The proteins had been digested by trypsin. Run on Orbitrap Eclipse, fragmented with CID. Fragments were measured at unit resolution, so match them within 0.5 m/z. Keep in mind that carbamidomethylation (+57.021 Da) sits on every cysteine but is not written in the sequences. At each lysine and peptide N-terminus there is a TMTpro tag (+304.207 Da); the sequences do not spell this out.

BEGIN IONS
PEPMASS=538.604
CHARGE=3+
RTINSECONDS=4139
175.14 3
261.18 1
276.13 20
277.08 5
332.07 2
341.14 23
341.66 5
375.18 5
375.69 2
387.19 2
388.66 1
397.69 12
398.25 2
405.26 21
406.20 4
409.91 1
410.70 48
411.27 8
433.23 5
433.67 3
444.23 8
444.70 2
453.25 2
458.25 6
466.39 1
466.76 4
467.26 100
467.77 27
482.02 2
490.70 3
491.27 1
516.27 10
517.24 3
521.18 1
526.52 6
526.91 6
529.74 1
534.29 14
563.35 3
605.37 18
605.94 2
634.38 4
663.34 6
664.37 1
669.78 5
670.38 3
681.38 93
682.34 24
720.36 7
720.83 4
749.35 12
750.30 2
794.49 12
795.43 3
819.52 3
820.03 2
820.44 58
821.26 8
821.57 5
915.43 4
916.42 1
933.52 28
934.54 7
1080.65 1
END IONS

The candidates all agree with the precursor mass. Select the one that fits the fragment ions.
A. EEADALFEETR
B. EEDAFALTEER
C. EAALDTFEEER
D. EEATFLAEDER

Candidate A.

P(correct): 0.99
Peak annotations: 175.14 -> y1 | 276.13 -> y2 | 341.14 -> y5 2+ | 397.69 -> y6 2+ | 405.26 -> y3 | 410.70 -> b5 2+ | 433.23 -> y7 2+ | 458.25 -> b6-H2O 2+ | 467.26 -> b6 2+ | 490.70 -> y8 2+ | 516.27 -> y4-H2O | 526.52 -> y9 2+ | 534.29 -> y4 | 563.35 -> b2 | 605.37 -> b8 2+ | 634.38 -> b3 | 663.34 -> y5-H2O | 664.37 -> y5-H2O iso1 | 669.78 -> b9 2+ | 681.38 -> y5 | 682.34 -> y5 iso1 | 720.36 -> b10 2+ | 749.35 -> b4 | 750.30 -> b4 iso1 | 794.49 -> y6 | 795.43 -> y6 iso1 | 820.44 -> b5 | 821.26 -> b5 iso1 | 933.52 -> b6 | 934.54 -> b6 iso1